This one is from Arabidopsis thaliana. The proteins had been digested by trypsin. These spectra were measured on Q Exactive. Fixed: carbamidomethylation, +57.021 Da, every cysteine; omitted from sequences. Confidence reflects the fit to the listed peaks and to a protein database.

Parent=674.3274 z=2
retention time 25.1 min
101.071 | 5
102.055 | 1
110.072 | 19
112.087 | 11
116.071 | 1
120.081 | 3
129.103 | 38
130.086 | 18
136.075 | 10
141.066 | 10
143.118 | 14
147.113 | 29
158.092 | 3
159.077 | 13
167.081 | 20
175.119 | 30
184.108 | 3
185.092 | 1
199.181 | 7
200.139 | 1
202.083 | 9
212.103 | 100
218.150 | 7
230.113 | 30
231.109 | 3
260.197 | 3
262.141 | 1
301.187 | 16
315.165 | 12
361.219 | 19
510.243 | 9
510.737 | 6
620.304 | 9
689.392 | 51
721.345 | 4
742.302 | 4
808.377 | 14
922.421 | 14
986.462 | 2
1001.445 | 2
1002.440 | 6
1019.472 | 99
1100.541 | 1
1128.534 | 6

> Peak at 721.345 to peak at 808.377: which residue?
That is a gap of 87.032, so it matches serine (S) (residue mass 87.032).

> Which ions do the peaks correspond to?
175.119  y1
361.219  y3
620.304  y6
721.345  y7
808.377  y8
922.421  y9
1019.472  y10
510.243  y10(2+)
159.077  b2
230.113  b3
158.092  y1-NH3
1002.440  y10-NH3
1100.541  y11-H2O
141.066  b2-H2O
212.103  b3-H2O
202.083  int NS
112.087  immonium R-NH3

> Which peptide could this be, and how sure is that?
ASAVPNSTGSDSVR
P(correct): 99%